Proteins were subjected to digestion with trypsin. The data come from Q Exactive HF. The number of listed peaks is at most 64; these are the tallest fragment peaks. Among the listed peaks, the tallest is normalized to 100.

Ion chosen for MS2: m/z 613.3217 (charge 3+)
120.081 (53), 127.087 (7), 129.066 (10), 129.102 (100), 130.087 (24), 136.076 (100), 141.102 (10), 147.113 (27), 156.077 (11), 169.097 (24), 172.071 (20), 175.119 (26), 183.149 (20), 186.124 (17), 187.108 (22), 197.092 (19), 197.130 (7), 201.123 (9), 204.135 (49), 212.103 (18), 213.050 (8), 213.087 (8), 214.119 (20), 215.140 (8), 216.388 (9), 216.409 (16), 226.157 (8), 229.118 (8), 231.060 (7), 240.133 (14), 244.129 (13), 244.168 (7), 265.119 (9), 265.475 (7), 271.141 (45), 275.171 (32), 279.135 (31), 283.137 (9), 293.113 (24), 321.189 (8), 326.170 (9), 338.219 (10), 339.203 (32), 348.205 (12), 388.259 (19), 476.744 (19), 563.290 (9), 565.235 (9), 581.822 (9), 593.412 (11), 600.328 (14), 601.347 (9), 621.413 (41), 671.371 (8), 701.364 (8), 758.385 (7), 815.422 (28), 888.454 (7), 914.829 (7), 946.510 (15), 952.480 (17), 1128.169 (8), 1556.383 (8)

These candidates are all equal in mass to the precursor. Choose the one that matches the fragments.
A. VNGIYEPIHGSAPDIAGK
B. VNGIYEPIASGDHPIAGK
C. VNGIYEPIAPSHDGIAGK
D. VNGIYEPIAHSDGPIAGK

A
Matches among the b and y ions: 12 for A, 9 for B, 9 for C and 9 for D.

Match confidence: 99%
Fragment matches: 147.113 (y1), 204.135 (y2), 275.171 (y3), 388.259 (y4), 600.328 (y6), 671.371 (y7), 815.422 (y9), 952.480 (y10), 476.744 (y10 2+), 581.822 (y12 2+), 214.119 (b2), 271.141 (b3), 129.102 (y1-H2O), 130.087 (y1-NH3), 187.108 (y2-NH3), 197.092 (b2-NH3), 186.124 (a2), 326.170 (internal-PDI), 348.205 (internal-PIH), 563.290 (internal-PIHGSA), 136.076 (imm. Y)